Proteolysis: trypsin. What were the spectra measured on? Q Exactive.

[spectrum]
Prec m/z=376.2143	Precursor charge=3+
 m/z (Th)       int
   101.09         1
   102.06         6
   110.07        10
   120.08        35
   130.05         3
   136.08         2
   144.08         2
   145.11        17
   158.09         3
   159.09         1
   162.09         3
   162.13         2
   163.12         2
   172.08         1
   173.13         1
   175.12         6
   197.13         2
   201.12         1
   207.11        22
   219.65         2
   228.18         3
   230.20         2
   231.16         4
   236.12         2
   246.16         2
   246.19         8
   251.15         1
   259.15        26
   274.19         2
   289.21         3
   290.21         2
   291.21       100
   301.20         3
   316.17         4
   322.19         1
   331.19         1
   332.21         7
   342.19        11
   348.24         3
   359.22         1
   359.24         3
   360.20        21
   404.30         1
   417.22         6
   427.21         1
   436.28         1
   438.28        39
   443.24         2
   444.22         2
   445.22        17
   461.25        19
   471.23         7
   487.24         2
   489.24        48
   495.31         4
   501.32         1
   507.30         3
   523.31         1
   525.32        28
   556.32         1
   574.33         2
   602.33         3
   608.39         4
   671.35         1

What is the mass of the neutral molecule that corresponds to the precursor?
First m/z − 1.00728, then × 3: 1125.621 Da.

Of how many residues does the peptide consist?
Residues: 7.

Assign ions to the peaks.
291.21: y1 +K[iTRAQ4plex] | 438.28: y2 +F | 219.65: y2^2 | 525.32: y3 +S | 259.15: b1 +[iTRAQ4plex]-N | 360.20: b2 +T | 489.24: b3 +E | 602.33: b4 +I | 274.19: y1-NH3 | 507.30: y3-H2O | 342.19: b2-H2O | 471.23: b3-H2O | 671.35: b5-H2O | 231.16: a1 | 332.21: a2 | 461.25: a3 | 574.33: a4 | 173.13: int. IS-CO | 201.12: int. IS | 102.06: Imm-E | 120.08: Imm-F | 145.11: tag ion

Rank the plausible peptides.
1. [iTRAQ4plex]-NTEISFK[iTRAQ4plex] (confident)